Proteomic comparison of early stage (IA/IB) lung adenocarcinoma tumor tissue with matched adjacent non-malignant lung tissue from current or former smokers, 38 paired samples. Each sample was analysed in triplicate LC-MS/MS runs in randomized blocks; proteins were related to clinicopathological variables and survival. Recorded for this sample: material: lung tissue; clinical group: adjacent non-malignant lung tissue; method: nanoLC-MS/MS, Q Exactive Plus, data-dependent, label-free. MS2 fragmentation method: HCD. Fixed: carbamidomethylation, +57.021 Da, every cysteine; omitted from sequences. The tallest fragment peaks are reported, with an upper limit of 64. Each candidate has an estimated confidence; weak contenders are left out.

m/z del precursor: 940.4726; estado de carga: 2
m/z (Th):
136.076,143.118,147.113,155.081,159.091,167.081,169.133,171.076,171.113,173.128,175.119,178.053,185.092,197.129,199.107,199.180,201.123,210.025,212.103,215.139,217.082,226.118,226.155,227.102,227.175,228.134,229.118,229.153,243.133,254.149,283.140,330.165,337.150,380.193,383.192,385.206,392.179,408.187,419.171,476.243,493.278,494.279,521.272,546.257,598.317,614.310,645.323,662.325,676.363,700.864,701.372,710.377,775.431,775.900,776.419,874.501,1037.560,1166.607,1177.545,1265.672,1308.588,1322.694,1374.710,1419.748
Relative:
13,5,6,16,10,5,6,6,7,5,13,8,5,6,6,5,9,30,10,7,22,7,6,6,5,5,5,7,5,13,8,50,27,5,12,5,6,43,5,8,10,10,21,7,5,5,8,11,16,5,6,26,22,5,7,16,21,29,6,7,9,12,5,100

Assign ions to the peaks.
175.119 → y1+ +R
476.243 → y4+ +TAE
676.363 → y6+ +TV
775.431 → y7+ +V
874.501 → y8+ +V
1037.560 → y9+ +Y
1166.607 → y10+ +E
1265.672 → y11+ +V
1322.694 → y12+ +G
1419.748 → y13+ +P
710.377 → y13++
775.900 → y14++ +M
217.082 → b2+ +TD
330.165 → b3+ +L
701.372 → y13-H2O++
155.081 → int. PG
173.128 → int. VT-CO
201.123 → int. VT
229.118 → int. DL
254.149 → int. PGV
383.192 → int. PGVE
392.179 → int. VEY
546.257 → int. PGVEY
645.323 → int. PGVEYV
136.076 → imm. Y

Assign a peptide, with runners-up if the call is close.
TDLMPGVEYVVTVTAER, 99%

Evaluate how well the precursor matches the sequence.
Referenced to the computed m/z of 940.4771, the error is -4.8 ppm.

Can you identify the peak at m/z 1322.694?
m/z 1322.694: y12+, the last 12 residues (GVEYVVTVTAER), charge 1+.

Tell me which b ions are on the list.
b2 and b3.